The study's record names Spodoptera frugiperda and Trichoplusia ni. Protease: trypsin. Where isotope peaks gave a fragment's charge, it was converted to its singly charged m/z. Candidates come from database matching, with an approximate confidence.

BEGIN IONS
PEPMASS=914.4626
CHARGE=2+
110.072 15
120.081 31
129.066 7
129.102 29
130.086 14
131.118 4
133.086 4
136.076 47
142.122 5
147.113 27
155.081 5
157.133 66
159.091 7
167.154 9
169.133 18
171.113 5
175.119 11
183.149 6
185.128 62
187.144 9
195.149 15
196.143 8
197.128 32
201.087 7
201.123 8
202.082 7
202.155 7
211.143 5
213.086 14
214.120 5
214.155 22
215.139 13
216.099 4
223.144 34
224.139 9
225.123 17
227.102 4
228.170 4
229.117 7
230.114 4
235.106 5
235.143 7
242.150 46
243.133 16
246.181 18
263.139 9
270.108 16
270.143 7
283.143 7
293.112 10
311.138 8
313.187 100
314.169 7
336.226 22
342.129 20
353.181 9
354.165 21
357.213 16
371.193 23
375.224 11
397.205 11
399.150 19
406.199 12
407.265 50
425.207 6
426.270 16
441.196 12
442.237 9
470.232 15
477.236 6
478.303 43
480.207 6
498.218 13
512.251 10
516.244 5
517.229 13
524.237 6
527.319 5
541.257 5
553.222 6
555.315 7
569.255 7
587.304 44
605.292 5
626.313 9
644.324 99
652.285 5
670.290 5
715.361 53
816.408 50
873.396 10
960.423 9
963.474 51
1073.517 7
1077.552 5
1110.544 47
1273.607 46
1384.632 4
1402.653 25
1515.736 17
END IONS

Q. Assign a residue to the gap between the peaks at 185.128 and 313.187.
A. The observed gap, 128.059, agrees with the residue mass of glutamine (Q), 128.059.

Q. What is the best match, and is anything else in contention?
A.
* ALQLEYFFTAGPDEVK (prob. 99%)

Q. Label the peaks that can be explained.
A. imm F at 120.081, internal-AG at 129.066, y1-H2O at 129.102, y1-NH3 at 130.086, imm Y at 136.076, y1 at 147.113, internal-GP at 155.081, a2 at 157.133, b2 at 185.128, internal-EV-CO at 201.123, internal-PD at 213.086, internal-LQ-CO at 214.155, internal-LE-CO at 215.139, internal-LE-H2O at 225.123, y2-H2O at 228.170, internal-EV at 229.117, internal-TAG at 230.114, internal-LQ at 242.150, internal-LE at 243.133, y2 at 246.181, internal-GPD at 270.108, internal-YF-CO at 283.143, internal-EY at 293.112, internal-YF at 311.138, b3 at 313.187, internal-PDE at 342.129, internal-QLE-H2O at 353.181, y3-H2O at 357.213, internal-QLE at 371.193, y3 at 375.224, internal-GPDE at 399.150, internal-LEY at 406.199, b4 at 426.270, internal-PDEV at 441.196, a5 at 527.319, b5 at 555.315, y5 at 587.304, y6-H2O at 626.313, y6 at 644.324, y7 at 715.361, y8 at 816.408, y9 at 963.474, y10 at 1110.544, y11 at 1273.607, y12-H2O at 1384.632, y12 at 1402.653, y13 at 1515.736

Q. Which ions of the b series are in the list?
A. b2, b3, b4 and b5.

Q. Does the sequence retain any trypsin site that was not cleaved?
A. No site was missed.

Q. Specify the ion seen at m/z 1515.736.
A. Ion y13 is the peak at m/z 1515.736: the last 13 residues (LEYFFTAGPDEVK), charge 1+.